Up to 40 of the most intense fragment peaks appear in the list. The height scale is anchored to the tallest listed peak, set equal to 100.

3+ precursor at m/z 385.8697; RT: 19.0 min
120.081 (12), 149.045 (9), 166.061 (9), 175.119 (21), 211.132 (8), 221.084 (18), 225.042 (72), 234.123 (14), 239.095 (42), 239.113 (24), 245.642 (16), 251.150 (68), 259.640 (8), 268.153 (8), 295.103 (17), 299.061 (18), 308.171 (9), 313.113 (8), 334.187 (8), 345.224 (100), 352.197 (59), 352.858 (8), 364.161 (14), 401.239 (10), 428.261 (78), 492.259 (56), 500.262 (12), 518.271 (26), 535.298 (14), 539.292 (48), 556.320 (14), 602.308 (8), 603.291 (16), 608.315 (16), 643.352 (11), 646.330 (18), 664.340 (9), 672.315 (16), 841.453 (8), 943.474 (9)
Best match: IHTPSQM(+15.99)GIR
Certainty: 99%
Modified residues: oxidation on M7
Error: +0.6 ppm
Explained intensity: 56%
Cleavages seen: 5 of 9
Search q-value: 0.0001
From protein: Cell division protein FtsA (ftsA, P63764)
Organism: Staphylococcus aureus
Order not fixed by the main ion series: I1-H2, P4-Q6, G8-I9
Ions assigned:
120.081 12 unknown
149.045 9 unknown
166.061 9 unknown
175.119 21 y1
211.132 8 unknown
221.084 18 unknown
225.042 72 unknown
234.123 14 unknown
239.095 42 unknown
239.113 24 internal HT
245.642 16 unknown
251.150 68 b2
259.640 8 b5-H2O 2+
268.153 8 unknown
295.103 17 unknown
299.061 18 unknown
308.171 9 unknown
313.113 8 unknown
334.187 8 b3-H2O
345.224 100 y3
352.197 59 b3
352.858 8 unknown
364.161 14 unknown
401.239 10 unknown
428.261 78 y4-CH4SO
492.259 56 y4
500.262 12 unknown
518.271 26 b5-H2O
535.298 14 unknown
539.292 48 unknown
556.320 14 y5-CH4SO
602.308 8 unknown
603.291 16 y5-NH3
608.315 16 unknown
643.352 11 y6-CH4SO
646.330 18 b6-H2O
664.340 9 b6
672.315 16 unknown
841.453 8 y8-CH4SO
943.474 9 unknown

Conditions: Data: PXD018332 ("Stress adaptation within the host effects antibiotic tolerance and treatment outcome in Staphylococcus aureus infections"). Taxonomy: Staphylococcus aureus. Conditions of this sample: extract: insoluble protein fraction, trypsin digest. Proteins were cut into peptides with trypsin. Spectra were acquired on Q Exactive.